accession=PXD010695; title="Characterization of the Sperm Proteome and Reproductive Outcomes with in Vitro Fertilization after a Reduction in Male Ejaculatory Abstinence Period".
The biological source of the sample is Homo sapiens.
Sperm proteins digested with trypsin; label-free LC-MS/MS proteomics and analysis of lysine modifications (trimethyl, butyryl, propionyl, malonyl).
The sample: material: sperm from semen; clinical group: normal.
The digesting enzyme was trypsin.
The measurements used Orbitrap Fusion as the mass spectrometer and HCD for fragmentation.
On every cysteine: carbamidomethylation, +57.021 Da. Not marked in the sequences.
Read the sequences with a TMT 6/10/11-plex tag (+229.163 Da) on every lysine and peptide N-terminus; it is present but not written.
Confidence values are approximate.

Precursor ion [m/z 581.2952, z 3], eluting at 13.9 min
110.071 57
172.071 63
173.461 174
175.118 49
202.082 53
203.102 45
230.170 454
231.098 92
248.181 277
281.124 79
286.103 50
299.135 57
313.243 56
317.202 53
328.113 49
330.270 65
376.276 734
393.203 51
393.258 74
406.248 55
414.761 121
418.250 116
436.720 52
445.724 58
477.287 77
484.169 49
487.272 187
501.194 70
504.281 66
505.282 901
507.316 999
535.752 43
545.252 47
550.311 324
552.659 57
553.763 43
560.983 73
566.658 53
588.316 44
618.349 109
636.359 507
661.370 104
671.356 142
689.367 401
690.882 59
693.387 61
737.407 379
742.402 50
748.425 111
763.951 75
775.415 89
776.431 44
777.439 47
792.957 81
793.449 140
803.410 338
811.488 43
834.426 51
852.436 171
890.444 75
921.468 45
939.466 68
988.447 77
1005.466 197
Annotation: 376.28 is y1 +K | 507.32 is y2 +M | 636.36 is y3 +E | 737.41 is y4 +T | 852.44 is y5 +D | 939.47 is y6 +S | 317.20 is b1 +S | 418.25 is b2 +T | 505.28 is b3 +S | 689.37 is b5 +PS | 803.41 is b6 +N | 890.44 is b7 +S | 1005.47 is b8 +D | 618.35 is y3-H2O | 834.43 is y5-H2O | 487.27 is b3-H2O | 671.36 is b5-H2O | 988.45 is b8-NH3 | 477.29 is a3 | 661.37 is a5 | 775.42 is a6 | 202.08 is SN internal | 203.10 is TE-CO internal | 231.10 is TE internal | 281.12 is PSN-H2O internal | 299.14 is PSN internal | 501.19 is PSNSD internal | 230.17 is intact tag
ID: STSPSNSDTEMK - 99%
Molecular formula: C65[13C]8H122N16[15N]2O28S; Mass error: +1.8 ppm; Cleavages seen: 10 of 11; Neutral mass: 1740.864 Da; Order not shown by the fragments: P4-S5